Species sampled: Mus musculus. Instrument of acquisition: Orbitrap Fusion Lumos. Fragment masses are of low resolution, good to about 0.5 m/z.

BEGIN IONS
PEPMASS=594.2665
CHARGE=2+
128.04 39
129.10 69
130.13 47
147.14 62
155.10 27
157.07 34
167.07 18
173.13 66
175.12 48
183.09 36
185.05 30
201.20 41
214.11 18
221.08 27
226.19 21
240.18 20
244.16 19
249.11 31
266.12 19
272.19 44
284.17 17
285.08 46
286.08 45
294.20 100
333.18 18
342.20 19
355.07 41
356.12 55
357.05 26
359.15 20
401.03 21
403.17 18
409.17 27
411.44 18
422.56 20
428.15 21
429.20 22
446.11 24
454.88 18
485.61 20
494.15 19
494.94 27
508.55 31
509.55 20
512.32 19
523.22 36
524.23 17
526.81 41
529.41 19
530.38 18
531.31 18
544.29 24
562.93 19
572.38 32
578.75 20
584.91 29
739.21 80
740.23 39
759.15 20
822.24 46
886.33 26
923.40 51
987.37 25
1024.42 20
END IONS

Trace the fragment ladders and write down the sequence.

The precursor m/z of 594.2665 at charge 2+ translates to a neutral mass of 1186.518 Da.

y series, C-terminal residue first, counted from water plus a proton (19.018):
y1 147.14: +128.12 = K/Q
y2 294.20: +147.06 = F
y3 409.17: +114.97 = D
y4 523.22: +114.05 = N
y6 739.21: +215.99 = a gap that fits C + L/I, or D + T, or E + S (order open)
y7 886.33: +147.12 = maybe F, or M(+15.99)
y8 987.37: +101.04 = T
Going from the last y ion to the whole peptide (MH+): 200.16 = a gap that fits A + E, or C + P, or L/I + S, or T + V (order open)

These steps get as far as <200.16>T<147.12><215.99>NDF(K/Q), leaving the gaps open.

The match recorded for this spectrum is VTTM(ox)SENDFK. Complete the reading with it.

200.16 Da is VT, whose residues add up to 200.116.
147.12 Da is M(ox), whose residues add up to 147.035.
215.99 Da is SE, whose residues add up to 216.075.
Whole peptide: calculated 1186.518 Da, measured 1186.518.

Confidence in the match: 0.99
Interpreted peaks: 129.10: y1-18 | 147.14: y1 | 173.13: a2 | 183.09: b2-18 | 201.20: b2 | 284.17: b3-18 | 294.20: y2 | 409.17: y3 | 494.15: y8^2+ | 523.22: y4 | 739.21: y6 | 740.23: y6 iso1 | 886.33: y7 | 987.37: y8 | 1024.42: b9-17